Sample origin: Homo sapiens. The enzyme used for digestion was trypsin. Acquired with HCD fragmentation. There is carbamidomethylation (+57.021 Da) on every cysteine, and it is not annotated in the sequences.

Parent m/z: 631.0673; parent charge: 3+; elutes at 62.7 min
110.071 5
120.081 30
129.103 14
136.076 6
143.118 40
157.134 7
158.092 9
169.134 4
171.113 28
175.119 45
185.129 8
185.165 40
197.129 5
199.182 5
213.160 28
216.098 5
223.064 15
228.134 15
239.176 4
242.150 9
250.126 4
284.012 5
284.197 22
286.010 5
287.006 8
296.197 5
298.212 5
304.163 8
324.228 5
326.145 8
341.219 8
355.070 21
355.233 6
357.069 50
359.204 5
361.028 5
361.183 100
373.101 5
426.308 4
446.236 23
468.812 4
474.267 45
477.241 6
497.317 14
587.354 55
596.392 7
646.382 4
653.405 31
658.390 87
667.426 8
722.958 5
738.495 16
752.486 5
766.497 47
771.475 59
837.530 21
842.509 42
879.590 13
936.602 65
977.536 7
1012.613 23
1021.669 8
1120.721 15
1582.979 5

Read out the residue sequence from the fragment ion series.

The precursor at m/z 631.0673 with charge 3+ has a neutral mass of 1890.180 Da.

y series (read from the C-terminus; start 19.018, water plus a proton):
y1 175.119: +156.101 = R
y2 304.163: +129.044 = E
y3 361.183: +57.020 = G
y4 474.267: +113.084 = L/I
y5 587.354: +113.087 = L/I
y6 658.390: +71.036 = A
y7 771.475: +113.085 = L/I
y8 842.509: +71.034 = A
y10 1012.613: +170.104 = possibly A + V, or G + L/I (order not shown)
Going from the last y ion to the whole peptide (MH+): 878.57 = a stretch that the mass alone does not identify

Reading the b ions from the N-terminus, with a proton (1.007) as the start:
b? 497.317: +496.310 = a stretch that the mass alone does not identify
b? 596.392: +99.075 = V
b? 653.405: +57.013 = G
b? 766.497: +113.092 = L/I
b? 879.590: +113.093 = L/I
b? 936.602: +57.012 = G
b? 1120.721: +184.119 = possibly A + L/I (order not shown)

b 936.602 plus y 842.509 differs from the neutral mass plus two protons by 113.08 = L/I

These singly charged ions give only part of the sequence: [gap 496.310]VGLLGLALALLGER. Each L may be isoleucine.

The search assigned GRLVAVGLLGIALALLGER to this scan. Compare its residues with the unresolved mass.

GRLVA accounts for the 496.310 gap (calc. 496.312).
Its calculated mass is 1890.178 Da, and the precursor gives 1890.180.

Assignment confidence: firm
Ions assigned:
y1 175.119
y2 304.163
y3 361.183
y4 474.267
y5 587.354
y6 658.390
y7 771.475
y8 842.509
y10 1012.613
b5 497.317
b6 596.392
b7 653.405
b8 766.497
b9 879.590
b10 936.602
b10²⁺ 468.812
b12 1120.721
y1-NH3 158.092
a8 738.495
internal VA-CO 143.118
internal IA-CO 157.134
internal VA 171.113
internal IA 185.129
internal LV-CO 185.165
internal LV 213.160
internal AVG 228.134
internal GIA 242.150
internal LVA 284.197
internal IAL 298.212
internal AVGL 341.219
internal LGIA 355.233